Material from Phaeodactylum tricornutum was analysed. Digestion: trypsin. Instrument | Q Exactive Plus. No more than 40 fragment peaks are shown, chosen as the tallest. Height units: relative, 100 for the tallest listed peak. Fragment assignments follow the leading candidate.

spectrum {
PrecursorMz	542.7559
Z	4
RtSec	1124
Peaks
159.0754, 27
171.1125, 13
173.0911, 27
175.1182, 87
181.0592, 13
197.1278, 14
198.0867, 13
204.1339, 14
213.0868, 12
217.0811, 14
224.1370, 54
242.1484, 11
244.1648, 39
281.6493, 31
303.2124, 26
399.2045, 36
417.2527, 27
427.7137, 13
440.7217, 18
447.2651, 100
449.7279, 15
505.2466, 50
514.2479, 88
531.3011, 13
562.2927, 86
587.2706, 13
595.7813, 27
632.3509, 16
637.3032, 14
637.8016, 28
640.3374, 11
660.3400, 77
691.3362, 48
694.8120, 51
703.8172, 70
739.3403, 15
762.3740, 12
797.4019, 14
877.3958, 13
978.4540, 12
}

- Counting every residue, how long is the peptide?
  A total of 18 residues.

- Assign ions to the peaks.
  y1 175.1182
y2 303.2124
y4 447.2651
y4++ 224.1370
y5 562.2927
y5++ 281.6493
y6 691.3362
y7 762.3740
y8 877.3958
y9 978.4540
b4 531.3011
b5 660.3400
b6 797.4019
b6++ 399.2045
b7++ 449.7279
b8++ 514.2479
b9++ 595.7813
b11++ 703.8172
b12++ 739.3403
b7-H2O++ 440.7217
b8-H2O++ 505.2466
b9-NH3++ 587.2706
b10-H2O++ 637.3032
b11-H2O++ 694.8120
a5 632.3509
internal TD 217.0811

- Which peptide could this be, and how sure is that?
  RNFIEHTEYTDAEDGSKR (prob. 99%)

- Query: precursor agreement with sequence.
  That is an error of +0.7 ppm, since the calculated m/z is 542.7555.

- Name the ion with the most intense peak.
  At m/z 447.2651 the ion is y4, which denotes the last 4 residues (GSKR), charge 1+.

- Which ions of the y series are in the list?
  y1, y2, y4, y5, y6, y7, y8 and y9.

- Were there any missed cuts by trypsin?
  The peptide has 2, after R1 and K17.